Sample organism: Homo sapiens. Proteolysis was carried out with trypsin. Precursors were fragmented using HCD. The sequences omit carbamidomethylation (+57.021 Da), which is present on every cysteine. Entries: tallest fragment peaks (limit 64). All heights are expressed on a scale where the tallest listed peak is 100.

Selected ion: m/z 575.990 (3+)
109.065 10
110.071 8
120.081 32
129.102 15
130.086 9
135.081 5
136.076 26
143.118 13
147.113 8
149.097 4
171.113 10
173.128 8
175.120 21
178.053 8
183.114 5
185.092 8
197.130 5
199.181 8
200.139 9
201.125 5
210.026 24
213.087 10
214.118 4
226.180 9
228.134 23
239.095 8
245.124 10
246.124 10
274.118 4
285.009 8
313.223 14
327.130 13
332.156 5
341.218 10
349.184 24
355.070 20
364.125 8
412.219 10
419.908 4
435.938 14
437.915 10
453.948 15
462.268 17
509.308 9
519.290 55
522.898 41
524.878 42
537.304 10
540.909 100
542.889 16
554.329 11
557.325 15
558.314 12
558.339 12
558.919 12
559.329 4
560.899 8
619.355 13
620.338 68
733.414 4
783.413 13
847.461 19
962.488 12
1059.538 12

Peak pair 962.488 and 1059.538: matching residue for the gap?
The gap is 97.050, which matches proline (P), residue mass 97.053.

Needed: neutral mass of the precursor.
It is 1724.948 Da, since (m/z − 1.00728) × 3 gives that value.

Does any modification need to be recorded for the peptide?
No.

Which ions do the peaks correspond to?
143.118 = a2, 171.113 = b2, 175.120 = y1, 200.139 = a3, 228.134 = b3, 245.124 = y2-17, 313.223 = a4, 327.130 = internal PDGG, 332.156 = y3-17, 341.218 = b4, 349.184 = y3, 462.268 = y4, 519.290 = y5, 537.304 = b6-17, 554.329 = b6, 620.338 = y6, 733.414 = y7, 847.461 = y9, 962.488 = y10, 1059.538 = y11

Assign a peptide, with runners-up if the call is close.
* LGGIVNLPDGGITGISSR	0.99

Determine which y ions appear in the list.
y1, y3, y4, y5, y6, y7, y9, y10 and y11.

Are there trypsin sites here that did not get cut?
No.

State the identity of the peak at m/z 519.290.
Ion: y5. m/z: 519.290. Corresponds to the last 5 residues (GISSR), charge 1+.